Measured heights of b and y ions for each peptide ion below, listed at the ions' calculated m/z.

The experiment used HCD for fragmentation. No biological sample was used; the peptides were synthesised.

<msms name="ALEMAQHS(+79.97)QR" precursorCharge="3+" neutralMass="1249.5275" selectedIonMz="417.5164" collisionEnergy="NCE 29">
<Mz>175.119 185.128 303.178 304.121 403.669 469.189 470.176 533.710 607.235 806.331</Mz>
<i>0.760 0.920 1.000 0.230 0.530 0.710 0.420 0.580 0.220 0.390</i>
<label>"y1" "b2" "y2" "y4²⁺" "y6²⁺" "y7²⁺" "y3" "y8²⁺" "y4" "y6"</label>
</msms>

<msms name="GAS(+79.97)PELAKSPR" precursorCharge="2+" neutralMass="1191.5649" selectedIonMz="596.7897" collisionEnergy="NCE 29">
<Mz>175.119 272.172 296.064 336.214 359.204 400.735 449.261 487.299 522.160 532.760 558.336 671.420 800.462 834.376 897.515 921.408</Mz>
<i>0.020 0.050 0.040 0.030 0.100 0.010 1.000 0.100 0.020 0.030 0.160 0.240 0.060 0.020 0.250 0.060</i>
<label>"y1" "y2" "b3" "y6²⁺" "y3" "y7²⁺" "y8²⁺" "y4" "b5" "y9²⁺" "y5" "y6" "y7" "b8" "y8" "b9"</label>
</msms>

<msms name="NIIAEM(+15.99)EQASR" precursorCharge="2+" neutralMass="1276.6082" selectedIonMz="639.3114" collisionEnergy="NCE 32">
<Mz>175.119 228.134 262.151 333.188 341.218 369.166 412.255 433.687 461.247 469.206 525.748 541.298 590.289 737.325 866.367 937.404 1050.488</Mz>
<i>0.070 1.000 0.100 0.120 0.290 0.030 0.040 0.040 0.130 0.040 0.070 0.010 0.180 0.210 0.350 0.910 0.670</i>
<label>"y1" "b2" "y2" "y3" "b3" "y6²⁺" "b4" "y7²⁺" "y4" "y8²⁺" "y9²⁺" "b5" "y5" "y6" "y7" "y8" "y9"</label>
</msms>

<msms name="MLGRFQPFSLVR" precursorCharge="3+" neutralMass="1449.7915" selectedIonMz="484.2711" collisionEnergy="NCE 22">
<Mz>175.119 245.132 359.716 367.194 387.271 415.721 474.303 489.255 603.841 621.372 660.383 718.425 733.381</Mz>
<i>0.010 0.110 0.170 0.100 0.020 0.050 0.190 0.060 1.000 0.060 0.640 0.200 0.130</i>
<label>"y1" "b2" "y6²⁺" "b6²⁺" "y3" "b7²⁺" "y4" "b8²⁺" "y10²⁺" "y5" "y11²⁺" "y6" "b6"</label>
</msms>

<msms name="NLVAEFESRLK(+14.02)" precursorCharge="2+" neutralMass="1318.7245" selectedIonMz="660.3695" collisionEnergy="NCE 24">
<Mz>161.128 228.134 274.213 327.203 398.240 461.753 497.272 517.346 523.767 527.282 546.806 603.348 646.388 793.457 922.499 993.536 1092.605 1159.611</Mz>
<i>0.220 0.660 0.050 0.620 0.150 0.040 0.070 0.150 0.060 0.060 0.560 0.150 0.070 0.400 0.300 1.000 0.480 0.160</i>
<label>"y1" "b2" "y2" "b3" "b4" "y7²⁺" "y8²⁺" "y4" "b9²⁺" "b5" "y9²⁺" "y10²⁺" "y5" "y6" "y7" "y8" "y9" "b10"</label>
</msms>

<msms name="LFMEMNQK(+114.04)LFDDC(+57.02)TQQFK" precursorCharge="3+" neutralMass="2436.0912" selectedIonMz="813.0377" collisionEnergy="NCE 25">
<Mz>147.113 261.160 294.181 392.200 422.240 521.243 550.298 568.765 594.753 625.307 651.346 652.283 756.355 766.326 772.364 811.377 836.393 893.415 894.385 926.404 958.935 1023.456 1041.431 1088.977 1136.523 1162.511 1188.499 1249.607 1301.583 1543.721</Mz>
<i>0.050 0.660 0.120 0.070 0.080 0.110 0.060 0.050 0.060 0.040 0.080 0.030 0.020 0.030 0.100 0.170 0.100 0.220 0.100 0.280 0.320 0.430 0.490 1.000 0.140 0.210 0.580 0.040 0.270 0.050</i>
<label>"y1" "b2" "y2" "b3" "y3" "b4" "y4" "b8²⁺" "y9²⁺" "b9²⁺" "y5" "b5" "b11²⁺" "b6" "y11²⁺" "y6" "y12²⁺" "y13²⁺" "b7" "y7" "y14²⁺" "y15²⁺" "y8" "y16²⁺" "b8" "y17²⁺" "y9" "b9" "y10" "y11"</label>
</msms>

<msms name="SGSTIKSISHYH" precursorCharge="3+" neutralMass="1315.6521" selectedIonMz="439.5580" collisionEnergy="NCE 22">
<Mz>145.061 156.077 228.603 232.093 272.119 319.140 328.661 331.179 333.140 372.177 431.237 436.225 446.225 456.199 492.767 499.767 543.231 543.291 574.320 581.299 586.807 615.317 656.315 661.352 743.347 774.436 861.468 871.442</Mz>
<i>0.310 0.130 0.030 0.080 0.100 0.090 0.020 0.010 0.020 0.060 0.010 0.160 0.030 0.080 0.160 0.040 0.210 0.290 0.020 0.040 1.000 0.630 0.030 0.090 0.090 0.020 0.010 0.030</i>
<label>"b2" "y1" "y3²⁺" "b3" "y4²⁺" "y2" "y5²⁺" "b7²⁺" "b4" "y6²⁺" "b9²⁺" "y7²⁺" "b5" "y3" "y8²⁺" "b10²⁺" "y4" "y9²⁺" "b6" "b11²⁺" "y10²⁺" "y11²⁺" "y5" "b7" "y6" "b8" "b9" "y7"</label>
</msms>

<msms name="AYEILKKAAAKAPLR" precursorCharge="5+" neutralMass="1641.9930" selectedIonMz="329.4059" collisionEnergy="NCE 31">
<Mz>175.119 193.132 228.650 235.108 288.203 292.698 328.216 351.901 363.735 364.150 385.256 389.596 399.253 427.291 456.293 463.301 470.305 527.348 583.890 584.388 655.425 726.462 797.499 925.594</Mz>
<i>0.410 0.390 0.030 0.040 0.330 0.060 0.040 0.020 0.060 0.020 1.000 0.040 0.090 0.040 0.510 0.180 0.160 0.140 0.090 0.200 0.080 0.070 0.130 0.040</i>
<label>"y1" "y3²⁺" "y4²⁺" "b2" "y2" "y5²⁺" "y6²⁺" "y10³⁺" "y7²⁺" "b3" "y3" "y11³⁺" "y8²⁺" "y12³⁺" "y4" "y9²⁺" "y13³⁺" "y10²⁺" "y11²⁺" "y5" "y6" "y7" "y8" "y9"</label>
</msms>

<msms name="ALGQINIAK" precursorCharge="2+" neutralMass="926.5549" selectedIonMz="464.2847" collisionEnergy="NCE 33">
<Mz>147.113 185.128 218.150 242.150 331.234 445.277 558.361 597.336 686.420 743.441 856.525</Mz>
<i>0.220 0.270 0.170 0.060 0.100 0.210 0.240 0.040 0.070 1.000 0.040</i>
<label>"y1" "b2" "y2" "b3" "y3" "y4" "y5" "b6" "y6" "y7" "y8"</label>
</msms>